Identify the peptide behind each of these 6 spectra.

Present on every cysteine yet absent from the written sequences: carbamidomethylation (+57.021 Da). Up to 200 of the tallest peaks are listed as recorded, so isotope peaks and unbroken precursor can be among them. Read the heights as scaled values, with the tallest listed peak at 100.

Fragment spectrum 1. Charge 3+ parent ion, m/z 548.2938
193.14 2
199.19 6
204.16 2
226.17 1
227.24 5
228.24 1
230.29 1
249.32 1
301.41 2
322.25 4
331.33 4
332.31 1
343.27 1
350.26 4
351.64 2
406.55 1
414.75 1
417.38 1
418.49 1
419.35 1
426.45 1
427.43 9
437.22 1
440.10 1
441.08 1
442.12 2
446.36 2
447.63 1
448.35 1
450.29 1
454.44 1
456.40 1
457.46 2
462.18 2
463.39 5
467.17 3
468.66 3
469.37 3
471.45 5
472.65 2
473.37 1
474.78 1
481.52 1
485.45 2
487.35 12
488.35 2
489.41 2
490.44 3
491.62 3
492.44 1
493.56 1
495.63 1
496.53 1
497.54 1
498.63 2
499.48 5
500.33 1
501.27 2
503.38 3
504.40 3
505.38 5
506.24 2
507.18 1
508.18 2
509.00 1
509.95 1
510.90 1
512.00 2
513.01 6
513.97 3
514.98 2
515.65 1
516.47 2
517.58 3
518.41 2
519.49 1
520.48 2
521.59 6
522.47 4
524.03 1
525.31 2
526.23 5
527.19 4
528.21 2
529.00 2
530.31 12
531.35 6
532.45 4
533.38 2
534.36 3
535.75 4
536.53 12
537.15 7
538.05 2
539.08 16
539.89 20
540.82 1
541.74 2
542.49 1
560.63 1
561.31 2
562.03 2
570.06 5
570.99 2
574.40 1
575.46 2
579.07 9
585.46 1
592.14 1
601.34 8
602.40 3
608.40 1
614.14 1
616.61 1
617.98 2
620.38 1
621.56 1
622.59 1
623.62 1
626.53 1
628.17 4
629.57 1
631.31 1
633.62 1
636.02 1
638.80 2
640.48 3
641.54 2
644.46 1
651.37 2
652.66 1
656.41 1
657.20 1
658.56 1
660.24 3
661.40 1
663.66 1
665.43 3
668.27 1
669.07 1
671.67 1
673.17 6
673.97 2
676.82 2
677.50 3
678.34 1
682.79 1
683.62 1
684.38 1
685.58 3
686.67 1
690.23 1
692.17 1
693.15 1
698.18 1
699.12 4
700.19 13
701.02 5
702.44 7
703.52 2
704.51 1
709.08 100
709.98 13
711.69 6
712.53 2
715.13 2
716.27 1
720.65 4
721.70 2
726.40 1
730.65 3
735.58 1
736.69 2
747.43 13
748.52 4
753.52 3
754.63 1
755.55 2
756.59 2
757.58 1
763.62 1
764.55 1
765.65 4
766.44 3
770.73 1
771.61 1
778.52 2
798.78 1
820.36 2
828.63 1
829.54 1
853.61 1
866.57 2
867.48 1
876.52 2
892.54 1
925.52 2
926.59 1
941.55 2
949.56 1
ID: LISQKEELTNPADGK [99%]
Modifications: none
Bonds covered: 5 of 14
Precursor neutral mass: 1641.860 Da
Assignments:
  709.08 y13++
  700.19 y13-H2O++
  487.35 y5
  579.07 b10++
  601.34 y6
  702.44 y7
  227.24 b2
  602.40 y6 isotope
  204.16 y2
  488.35 y5 isotope
  703.52 y7 isotope

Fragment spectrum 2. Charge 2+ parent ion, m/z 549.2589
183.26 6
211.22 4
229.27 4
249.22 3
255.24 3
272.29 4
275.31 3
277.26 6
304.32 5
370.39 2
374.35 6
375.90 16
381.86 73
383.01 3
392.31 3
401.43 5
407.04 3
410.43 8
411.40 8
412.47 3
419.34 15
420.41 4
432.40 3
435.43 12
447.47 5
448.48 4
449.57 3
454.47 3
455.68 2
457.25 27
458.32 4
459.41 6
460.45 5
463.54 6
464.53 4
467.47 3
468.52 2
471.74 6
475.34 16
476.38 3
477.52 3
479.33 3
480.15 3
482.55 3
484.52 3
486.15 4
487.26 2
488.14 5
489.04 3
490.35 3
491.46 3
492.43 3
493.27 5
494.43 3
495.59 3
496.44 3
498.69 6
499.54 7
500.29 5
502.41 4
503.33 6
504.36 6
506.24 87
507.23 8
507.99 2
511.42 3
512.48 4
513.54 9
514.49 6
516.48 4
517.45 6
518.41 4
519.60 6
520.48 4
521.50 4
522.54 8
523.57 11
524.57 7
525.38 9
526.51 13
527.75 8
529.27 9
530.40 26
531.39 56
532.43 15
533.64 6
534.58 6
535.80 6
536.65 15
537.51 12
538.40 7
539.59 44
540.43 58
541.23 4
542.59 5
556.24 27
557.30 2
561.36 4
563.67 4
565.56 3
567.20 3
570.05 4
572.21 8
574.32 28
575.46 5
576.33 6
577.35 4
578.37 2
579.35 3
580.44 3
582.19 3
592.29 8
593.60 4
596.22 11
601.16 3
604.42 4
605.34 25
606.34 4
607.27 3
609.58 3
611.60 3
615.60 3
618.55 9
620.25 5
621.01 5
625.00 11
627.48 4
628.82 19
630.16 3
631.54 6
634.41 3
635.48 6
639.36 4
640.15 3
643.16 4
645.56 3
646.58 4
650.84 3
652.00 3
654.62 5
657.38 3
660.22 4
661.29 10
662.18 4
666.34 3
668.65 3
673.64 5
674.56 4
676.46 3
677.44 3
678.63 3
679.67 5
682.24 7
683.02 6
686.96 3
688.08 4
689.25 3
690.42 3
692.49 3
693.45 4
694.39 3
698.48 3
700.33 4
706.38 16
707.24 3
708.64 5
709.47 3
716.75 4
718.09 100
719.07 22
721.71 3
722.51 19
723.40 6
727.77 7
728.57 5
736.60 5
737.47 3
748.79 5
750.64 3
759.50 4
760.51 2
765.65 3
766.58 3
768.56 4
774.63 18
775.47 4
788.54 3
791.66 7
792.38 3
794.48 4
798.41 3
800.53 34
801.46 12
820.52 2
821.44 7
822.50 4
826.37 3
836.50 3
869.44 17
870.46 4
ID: EVYTVSDER [99%]
Modifications: none
Bonds covered: 5 of 8
Precursor neutral mass: 1096.503 Da
Assignments:
  506.24 y4
  540.43 precursor-H2O++
  574.32 b5-H2O
  605.34 y5
  869.44 y7
  706.38 y6
  475.34 b4-H2O
  419.34 y3
  435.43 y7++
  661.29 b6-H2O
  592.29 b5
  507.23 y4 isotope
  575.46 b5-H2O isotope
  493.27 b4
  606.34 y5 isotope
  870.46 y7 isotope
  662.18 b6-H2O isotope
  420.41 y3 isotope
  707.24 y6 isotope
  476.38 b4-H2O isotope

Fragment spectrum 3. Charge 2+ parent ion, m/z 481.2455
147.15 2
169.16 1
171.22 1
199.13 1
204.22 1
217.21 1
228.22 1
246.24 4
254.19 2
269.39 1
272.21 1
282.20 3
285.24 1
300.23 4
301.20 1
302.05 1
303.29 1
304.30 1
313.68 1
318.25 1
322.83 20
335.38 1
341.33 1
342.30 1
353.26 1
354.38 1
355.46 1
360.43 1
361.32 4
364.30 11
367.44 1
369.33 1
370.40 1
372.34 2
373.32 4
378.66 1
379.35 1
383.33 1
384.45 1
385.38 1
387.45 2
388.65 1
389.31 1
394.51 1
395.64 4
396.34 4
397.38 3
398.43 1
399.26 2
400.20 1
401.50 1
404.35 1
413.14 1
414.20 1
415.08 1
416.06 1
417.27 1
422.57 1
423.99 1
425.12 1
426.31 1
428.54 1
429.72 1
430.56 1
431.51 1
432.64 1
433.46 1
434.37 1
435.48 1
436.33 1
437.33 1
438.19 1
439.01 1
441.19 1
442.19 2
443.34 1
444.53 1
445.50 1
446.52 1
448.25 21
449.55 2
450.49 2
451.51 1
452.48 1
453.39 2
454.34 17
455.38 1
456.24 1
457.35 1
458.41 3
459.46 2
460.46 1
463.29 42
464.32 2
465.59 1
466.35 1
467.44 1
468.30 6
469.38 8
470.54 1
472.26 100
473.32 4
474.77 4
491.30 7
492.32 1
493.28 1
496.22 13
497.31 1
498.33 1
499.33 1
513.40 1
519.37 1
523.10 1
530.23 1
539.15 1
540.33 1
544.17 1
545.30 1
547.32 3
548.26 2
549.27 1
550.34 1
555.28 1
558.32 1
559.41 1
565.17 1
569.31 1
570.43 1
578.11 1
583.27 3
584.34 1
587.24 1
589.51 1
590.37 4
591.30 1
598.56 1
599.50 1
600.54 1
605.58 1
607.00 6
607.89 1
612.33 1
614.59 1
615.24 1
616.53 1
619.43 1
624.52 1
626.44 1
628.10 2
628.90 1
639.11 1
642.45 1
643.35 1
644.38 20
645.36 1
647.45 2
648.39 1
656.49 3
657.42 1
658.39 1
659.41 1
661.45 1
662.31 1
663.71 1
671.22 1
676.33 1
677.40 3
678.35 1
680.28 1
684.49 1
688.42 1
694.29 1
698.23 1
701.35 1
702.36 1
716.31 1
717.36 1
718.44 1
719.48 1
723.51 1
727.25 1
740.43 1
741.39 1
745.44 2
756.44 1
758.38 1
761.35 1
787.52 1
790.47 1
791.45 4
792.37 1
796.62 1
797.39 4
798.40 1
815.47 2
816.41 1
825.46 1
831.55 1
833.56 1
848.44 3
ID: ESTPVSDVK [99%]
Modifications: none
Bonds covered: 7 of 8
Precursor neutral mass: 960.476 Da
Assignments:
  472.26 precursor-H2O++
  448.25 y4
  644.38 y6
  322.83 y6++
  496.22 b5-H2O
  364.30 y7-H2O++
  797.39 b8-H2O
  361.32 y3
  300.23 b3-H2O
  246.24 y2
  373.32 y7++
  583.27 b6-H2O
  547.32 y5
  745.44 y7
  147.15 y1
  497.31 b5-H2O isotope
  645.36 y6 isotope
  798.40 b8-H2O isotope
  584.34 b6-H2O isotope

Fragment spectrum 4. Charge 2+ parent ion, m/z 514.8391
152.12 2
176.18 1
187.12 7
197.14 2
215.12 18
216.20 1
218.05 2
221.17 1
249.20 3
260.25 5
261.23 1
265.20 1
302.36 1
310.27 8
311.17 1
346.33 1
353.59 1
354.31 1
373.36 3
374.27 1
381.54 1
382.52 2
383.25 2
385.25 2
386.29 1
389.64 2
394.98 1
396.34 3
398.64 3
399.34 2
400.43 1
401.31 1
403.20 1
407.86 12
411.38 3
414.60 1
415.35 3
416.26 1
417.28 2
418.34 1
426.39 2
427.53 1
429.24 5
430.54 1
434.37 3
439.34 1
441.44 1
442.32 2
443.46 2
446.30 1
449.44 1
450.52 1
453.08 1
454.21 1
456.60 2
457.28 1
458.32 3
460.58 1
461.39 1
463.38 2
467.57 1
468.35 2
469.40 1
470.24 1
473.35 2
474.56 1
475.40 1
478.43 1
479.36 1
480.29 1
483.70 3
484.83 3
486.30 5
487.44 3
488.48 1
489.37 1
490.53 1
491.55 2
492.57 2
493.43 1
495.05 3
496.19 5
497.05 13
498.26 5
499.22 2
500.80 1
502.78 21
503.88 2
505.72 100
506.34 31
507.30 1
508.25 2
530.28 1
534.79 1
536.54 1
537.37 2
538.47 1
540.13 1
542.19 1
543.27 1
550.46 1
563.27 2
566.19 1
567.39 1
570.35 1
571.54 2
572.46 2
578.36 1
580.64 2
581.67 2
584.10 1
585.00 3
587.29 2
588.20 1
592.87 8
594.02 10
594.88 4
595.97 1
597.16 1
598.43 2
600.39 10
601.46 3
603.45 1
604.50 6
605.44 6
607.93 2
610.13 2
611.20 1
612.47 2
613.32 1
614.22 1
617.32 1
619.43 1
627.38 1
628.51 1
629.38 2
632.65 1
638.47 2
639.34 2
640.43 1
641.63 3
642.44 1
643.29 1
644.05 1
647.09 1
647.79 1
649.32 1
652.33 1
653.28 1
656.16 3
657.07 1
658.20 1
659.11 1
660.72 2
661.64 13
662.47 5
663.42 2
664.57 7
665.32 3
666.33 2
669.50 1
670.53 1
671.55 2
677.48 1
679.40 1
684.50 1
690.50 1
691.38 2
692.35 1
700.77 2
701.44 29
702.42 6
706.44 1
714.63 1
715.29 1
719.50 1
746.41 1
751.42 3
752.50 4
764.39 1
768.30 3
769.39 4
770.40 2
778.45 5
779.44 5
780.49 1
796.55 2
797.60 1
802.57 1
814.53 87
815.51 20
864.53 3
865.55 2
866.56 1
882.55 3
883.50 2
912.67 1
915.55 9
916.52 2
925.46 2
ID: LTLTNLLLK [99%]
Modifications: none
Bonds covered: 8 of 8
Precursor neutral mass: 1027.664 Da
Assignments:
  505.72 precursor-H2O++
  814.53 y7
  701.44 y6
  815.51 y7 isotope
  215.12 b2
  407.86 y7++
  600.39 y5
  915.55 y8
  310.27 b3-H2O
  187.12 a2
  702.42 y6 isotope
  260.25 y2
  486.30 y4
  429.24 b4
  769.39 b7
  752.50 b7-NH3
  458.32 y8++
  751.42 b7-H2O
  882.55 b8
  373.36 y3
  601.46 y5 isotope
  864.53 b8-H2O
  197.14 b2-H2O
  916.52 y8 isotope
  865.55 b8-H2O isotope
  883.50 b8 isotope
  770.40 b7 isotope

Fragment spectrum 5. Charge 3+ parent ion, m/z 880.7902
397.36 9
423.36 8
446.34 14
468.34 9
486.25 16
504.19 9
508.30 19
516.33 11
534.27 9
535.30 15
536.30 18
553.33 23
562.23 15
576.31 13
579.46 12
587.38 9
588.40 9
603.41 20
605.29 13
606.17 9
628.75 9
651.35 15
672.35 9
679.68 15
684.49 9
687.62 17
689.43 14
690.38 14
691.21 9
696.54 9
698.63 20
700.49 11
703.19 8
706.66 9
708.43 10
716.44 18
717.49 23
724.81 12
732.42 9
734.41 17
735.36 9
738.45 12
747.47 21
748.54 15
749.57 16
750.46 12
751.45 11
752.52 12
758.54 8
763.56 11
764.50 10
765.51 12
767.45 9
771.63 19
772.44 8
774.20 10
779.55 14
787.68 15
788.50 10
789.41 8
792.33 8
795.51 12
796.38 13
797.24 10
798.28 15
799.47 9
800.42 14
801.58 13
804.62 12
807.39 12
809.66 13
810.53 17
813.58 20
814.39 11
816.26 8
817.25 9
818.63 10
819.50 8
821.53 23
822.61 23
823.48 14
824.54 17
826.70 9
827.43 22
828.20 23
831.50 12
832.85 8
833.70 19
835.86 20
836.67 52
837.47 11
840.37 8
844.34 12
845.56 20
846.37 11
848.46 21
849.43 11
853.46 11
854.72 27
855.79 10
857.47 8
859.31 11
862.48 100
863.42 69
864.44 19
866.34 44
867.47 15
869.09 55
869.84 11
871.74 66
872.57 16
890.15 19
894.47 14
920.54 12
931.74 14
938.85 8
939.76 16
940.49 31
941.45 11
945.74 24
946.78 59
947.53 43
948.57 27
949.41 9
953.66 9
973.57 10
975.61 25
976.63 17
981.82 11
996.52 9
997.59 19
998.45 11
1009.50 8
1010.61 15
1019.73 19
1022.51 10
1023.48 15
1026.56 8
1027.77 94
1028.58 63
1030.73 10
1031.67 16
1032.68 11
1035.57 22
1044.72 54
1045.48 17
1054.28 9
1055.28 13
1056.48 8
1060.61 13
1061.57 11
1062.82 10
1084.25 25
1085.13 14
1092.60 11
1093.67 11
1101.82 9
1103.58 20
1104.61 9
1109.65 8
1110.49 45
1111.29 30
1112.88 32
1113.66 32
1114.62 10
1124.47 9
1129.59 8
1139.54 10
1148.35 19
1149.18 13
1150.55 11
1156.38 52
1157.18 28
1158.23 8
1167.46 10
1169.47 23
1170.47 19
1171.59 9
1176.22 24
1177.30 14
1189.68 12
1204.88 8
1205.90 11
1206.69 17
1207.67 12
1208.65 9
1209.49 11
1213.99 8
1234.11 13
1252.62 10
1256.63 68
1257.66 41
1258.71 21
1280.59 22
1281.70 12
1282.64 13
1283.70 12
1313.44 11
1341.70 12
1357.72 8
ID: QPTLLPESPPFTTQQIDGSSLLDR [99%]
Modifications: none
Bonds covered: 11 of 23
Precursor neutral mass: 2639.349 Da
Assignments:
  862.48 y8
  863.42 y8 isotope
  1256.63 y23++
  1044.72 y19++
  866.34 b8
  947.53 b17++
  975.61 y9
  553.33 b5
  747.47 y7
  1103.58 y10
  603.41 y5
  976.63 y9 isotope
  867.47 b8 isotope
  931.74 y17++
  779.55 b7
  1060.61 b10
  516.33 y4
  1061.57 b10 isotope
  1104.61 y10 isotope

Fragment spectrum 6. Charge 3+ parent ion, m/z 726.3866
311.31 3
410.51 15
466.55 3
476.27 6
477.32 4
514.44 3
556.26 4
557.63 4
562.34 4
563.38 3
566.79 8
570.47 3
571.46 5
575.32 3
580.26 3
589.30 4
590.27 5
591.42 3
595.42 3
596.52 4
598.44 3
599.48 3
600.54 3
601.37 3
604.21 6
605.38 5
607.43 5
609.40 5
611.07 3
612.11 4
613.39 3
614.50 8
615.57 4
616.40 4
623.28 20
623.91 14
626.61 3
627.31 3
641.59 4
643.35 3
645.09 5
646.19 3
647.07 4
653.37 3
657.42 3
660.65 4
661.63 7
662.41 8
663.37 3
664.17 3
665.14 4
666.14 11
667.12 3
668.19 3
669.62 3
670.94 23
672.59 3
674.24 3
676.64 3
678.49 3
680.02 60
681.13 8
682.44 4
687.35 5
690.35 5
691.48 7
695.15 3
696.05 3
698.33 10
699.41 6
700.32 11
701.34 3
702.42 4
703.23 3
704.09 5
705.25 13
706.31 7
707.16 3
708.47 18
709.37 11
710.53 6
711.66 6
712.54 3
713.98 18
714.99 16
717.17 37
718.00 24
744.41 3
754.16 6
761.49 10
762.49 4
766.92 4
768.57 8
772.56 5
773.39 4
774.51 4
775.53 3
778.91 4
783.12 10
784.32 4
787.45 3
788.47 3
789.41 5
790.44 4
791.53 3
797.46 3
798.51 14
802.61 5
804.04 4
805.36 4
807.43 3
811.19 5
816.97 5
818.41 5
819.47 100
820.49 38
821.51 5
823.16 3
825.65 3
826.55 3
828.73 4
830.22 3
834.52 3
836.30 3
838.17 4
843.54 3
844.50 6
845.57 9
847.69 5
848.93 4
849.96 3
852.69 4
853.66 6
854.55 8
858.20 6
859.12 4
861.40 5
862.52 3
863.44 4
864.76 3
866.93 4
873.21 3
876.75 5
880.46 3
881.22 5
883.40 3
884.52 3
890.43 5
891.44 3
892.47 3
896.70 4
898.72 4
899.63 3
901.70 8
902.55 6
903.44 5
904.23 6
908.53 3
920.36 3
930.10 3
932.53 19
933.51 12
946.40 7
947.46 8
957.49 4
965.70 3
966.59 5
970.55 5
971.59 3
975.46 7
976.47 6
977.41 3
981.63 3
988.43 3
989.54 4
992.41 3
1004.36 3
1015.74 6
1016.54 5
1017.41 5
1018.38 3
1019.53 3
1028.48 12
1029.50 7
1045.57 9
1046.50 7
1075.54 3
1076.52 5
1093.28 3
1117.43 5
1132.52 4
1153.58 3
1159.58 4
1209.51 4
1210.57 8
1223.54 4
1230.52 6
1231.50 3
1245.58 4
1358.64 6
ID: AKSGEEDSSQILIPFISEVK [90%]
Modifications: none
Bonds covered: 5 of 19
Precursor neutral mass: 2176.138 Da
Assignments:
  819.47 y7
  680.02 b13++
  820.49 y7 isotope
  717.17 b7
  670.94 b13-H2O++
  623.28 b12++
  932.53 y8
  410.51 y7++
  705.25 y6-NH3
  1028.48 y9-NH3
  933.51 y8 isotope
  700.32 b7-NH3
  1045.57 y9
  566.79 b11++
  614.50 b12-H2O++
  706.31 y6-NH3 isotope
  1046.50 y9 isotope
  1029.50 y9-NH3 isotope
  1358.64 b13
  1245.58 b12
  1132.52 b11
  701.34 b7-NH3 isotope
  575.32 y5

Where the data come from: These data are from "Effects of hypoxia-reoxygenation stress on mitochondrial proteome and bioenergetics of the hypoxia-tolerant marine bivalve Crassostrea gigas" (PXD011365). The sample material stems from Magallana gigas. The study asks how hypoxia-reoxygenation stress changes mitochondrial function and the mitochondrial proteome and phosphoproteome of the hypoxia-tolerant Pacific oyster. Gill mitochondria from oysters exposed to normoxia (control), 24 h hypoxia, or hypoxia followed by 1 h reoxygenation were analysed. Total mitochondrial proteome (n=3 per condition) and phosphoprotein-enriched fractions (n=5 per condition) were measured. Proteins were digested with trypsin. Fragments were measured at unit resolution, so match them within 0.5 m/z.